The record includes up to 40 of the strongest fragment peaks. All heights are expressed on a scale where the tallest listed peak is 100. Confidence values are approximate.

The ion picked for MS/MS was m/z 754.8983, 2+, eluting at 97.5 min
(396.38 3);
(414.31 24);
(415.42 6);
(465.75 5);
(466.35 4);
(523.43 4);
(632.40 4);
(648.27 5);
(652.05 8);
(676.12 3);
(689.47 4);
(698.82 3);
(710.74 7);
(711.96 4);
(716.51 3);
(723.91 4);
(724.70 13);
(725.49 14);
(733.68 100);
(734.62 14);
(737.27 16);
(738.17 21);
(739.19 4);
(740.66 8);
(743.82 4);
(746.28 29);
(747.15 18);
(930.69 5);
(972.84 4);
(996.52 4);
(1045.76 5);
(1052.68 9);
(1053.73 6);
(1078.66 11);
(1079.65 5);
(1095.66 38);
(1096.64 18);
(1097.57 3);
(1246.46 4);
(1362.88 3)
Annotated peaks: y4 (414.31), y8 (930.69), y9 (1045.76), y9^2 (523.43), y12^2 (652.05), b8 (996.52), b9 (1095.66), b12 (1362.88), y4-H2O (396.38), b9-NH3 (1078.66), parent-H2O^2 (746.28), y4 13C (415.42), b9-NH3 13C (1079.65), b9 13C (1096.64)
Potential peptides:
#1 (+43.01)-YGSIDNRFVPLGK, fairly confident
Modifications: carbamylation on the N-terminus
Molecular formula: C68H105N19O20
Calculated mass: 1507.7783 Da
Precursor mass error: +2.5 ppm
Explained intensity: 36%
Bond coverage: 6 of 12
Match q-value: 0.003
Protein match: Uncharacterized zinc protease YmfH (ymfH, O31766)
Residues: 44-56
Organism: Bacillus subtilis
Precursor neutral mass: 1507.782 Da
Order taken from the database: G2-I4, N6-F8, P10-G12

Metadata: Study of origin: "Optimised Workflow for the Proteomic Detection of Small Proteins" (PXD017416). Origin (species): Bacillus subtilis subsp. subtilis str. 168. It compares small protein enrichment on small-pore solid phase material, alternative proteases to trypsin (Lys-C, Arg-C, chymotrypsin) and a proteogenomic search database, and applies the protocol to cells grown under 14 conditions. Sample details: strain: 168 trp+; material: cells; extract: Lys-C digest; method: LTQ Orbitrap Elite, CID. Proteins were subjected to digestion with trypsin. Fragmentation was done with CID. MS2 resolution: low (0.5 m/z tolerance).